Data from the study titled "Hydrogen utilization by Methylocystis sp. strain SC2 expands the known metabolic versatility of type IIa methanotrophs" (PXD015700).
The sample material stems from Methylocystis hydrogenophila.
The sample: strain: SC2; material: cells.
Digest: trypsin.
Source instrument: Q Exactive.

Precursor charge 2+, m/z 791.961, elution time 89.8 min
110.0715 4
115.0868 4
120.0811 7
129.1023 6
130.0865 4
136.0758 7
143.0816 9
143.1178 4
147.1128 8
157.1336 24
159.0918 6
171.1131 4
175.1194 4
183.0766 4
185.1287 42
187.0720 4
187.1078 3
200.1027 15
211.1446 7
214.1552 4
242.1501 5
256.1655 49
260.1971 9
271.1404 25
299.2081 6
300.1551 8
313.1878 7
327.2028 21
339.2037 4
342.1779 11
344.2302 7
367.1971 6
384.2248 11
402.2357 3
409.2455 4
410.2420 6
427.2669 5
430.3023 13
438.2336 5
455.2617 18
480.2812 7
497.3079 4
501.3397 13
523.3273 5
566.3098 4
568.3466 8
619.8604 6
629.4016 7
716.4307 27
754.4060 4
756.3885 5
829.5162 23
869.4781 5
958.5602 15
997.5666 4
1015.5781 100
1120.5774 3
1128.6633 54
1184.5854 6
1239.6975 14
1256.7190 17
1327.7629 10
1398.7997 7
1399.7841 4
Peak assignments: 147.1128 = y1 +K | 260.1971 = y2 +L | 430.3023 = y4 +GL | 501.3397 = y5 +A | 629.4016 = y6 +Q | 716.4307 = y7 +S | 829.5162 = y8 +L | 958.5602 = y9 +E | 1015.5781 = y10 +G | 1128.6633 = y11 +L | 1256.7190 = y12 +Q | 1327.7629 = y13 +A | 1398.7997 = y14 +A | 185.1287 = b2 +AL | 256.1655 = b3 +A | 327.2028 = b4 +A | 455.2617 = b5 +Q | 568.3466 = b6 +L | 754.4060 = b8 +GE | 129.1023 = y1-H2O | 130.0865 = y1-NH3 | 997.5666 = y10-H2O | 1239.6975 = y12-NH3 | 619.8604 = y12-H2O^2+ | 438.2336 = b5-NH3 | 157.1336 = a2 | 299.2081 = a4 | 427.2669 = a5 | 115.0868 = int(AA-CO) | 143.0816 = int(AA) | 143.1178 = int(LG-CO) | 171.1131 = int(LG) | 187.0720 = int(GE) | 200.1027 = int(AQ) | 214.1552 = int(QL-CO) | 242.1501 = int(QL) | 271.1404 = int(AAQ) | 300.1551 = int(LGE) | 313.1878 = int(AQL) | 384.2248 = int(LAAQ)
Leading candidate: ALAAQLGELSQAGLLK (prob. 0.99)
Modified residues: none
Molecular formula: C70H123N19O22
Calculated mass: 1581.9090 Da
Matched intensity: 83%
Cleavages seen: 13 of 15
Precursor neutral mass: 1581.907 Da
Residues the ladder does not order: A1-L2, G13-L14